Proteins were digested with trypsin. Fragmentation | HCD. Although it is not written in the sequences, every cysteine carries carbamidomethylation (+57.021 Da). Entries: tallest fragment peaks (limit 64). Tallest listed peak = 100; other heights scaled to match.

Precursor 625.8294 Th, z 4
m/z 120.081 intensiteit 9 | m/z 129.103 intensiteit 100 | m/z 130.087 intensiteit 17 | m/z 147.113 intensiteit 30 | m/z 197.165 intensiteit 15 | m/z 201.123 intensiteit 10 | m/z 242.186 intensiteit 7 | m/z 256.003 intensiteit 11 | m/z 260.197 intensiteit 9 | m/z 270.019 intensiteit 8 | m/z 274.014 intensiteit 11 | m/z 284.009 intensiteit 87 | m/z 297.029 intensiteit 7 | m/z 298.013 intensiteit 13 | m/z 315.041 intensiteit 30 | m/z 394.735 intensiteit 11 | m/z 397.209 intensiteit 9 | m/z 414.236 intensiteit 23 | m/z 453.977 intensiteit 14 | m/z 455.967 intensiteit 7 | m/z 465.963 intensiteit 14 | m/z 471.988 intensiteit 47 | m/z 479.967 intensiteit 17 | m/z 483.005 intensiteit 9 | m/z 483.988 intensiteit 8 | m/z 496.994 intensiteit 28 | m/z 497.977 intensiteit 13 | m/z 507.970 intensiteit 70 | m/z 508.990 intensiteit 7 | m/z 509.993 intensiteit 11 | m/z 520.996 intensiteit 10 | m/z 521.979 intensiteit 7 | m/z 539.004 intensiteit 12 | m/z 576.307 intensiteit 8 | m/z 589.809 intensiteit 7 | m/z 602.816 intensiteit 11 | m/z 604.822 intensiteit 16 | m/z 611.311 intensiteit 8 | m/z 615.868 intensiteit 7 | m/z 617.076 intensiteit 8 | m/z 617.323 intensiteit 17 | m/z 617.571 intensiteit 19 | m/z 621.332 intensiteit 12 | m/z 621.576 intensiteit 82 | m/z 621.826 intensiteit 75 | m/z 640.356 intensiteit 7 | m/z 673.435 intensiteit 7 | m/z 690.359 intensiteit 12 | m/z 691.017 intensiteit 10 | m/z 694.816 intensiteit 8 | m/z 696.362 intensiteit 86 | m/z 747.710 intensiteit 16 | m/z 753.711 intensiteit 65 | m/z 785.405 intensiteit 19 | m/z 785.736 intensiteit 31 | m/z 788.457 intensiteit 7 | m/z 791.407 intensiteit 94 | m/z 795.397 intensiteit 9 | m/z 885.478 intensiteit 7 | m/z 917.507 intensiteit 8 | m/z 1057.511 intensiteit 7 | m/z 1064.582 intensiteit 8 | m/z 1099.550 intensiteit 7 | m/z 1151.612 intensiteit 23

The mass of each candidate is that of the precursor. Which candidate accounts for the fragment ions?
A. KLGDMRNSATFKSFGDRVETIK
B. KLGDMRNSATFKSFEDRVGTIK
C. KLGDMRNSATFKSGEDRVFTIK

B fits best.

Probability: 0.99
Assigned peaks:
y1 147.113
y2 260.197
y6 673.435
y7 788.457
y7++ 394.735
y8 917.507
y9 1064.582
y10 1151.612
y10++ 576.307
y11++ 640.356
y18+++ 696.362
y20+++ 753.711
y21+++ 791.407
b2 242.186
b4 414.236
b11++ 611.311
b20+++ 747.710
b21+++ 785.405
y1-H2O 129.103
y1-NH3 130.087
y4-NH3++ 201.123
b4-NH3 397.209
b10-NH3 1057.511
p-H2O++++ 621.332
p-NH3++++ 621.576
immonium F 120.081
p-NH3++++ isotope 621.826
b21+++ isotope 785.736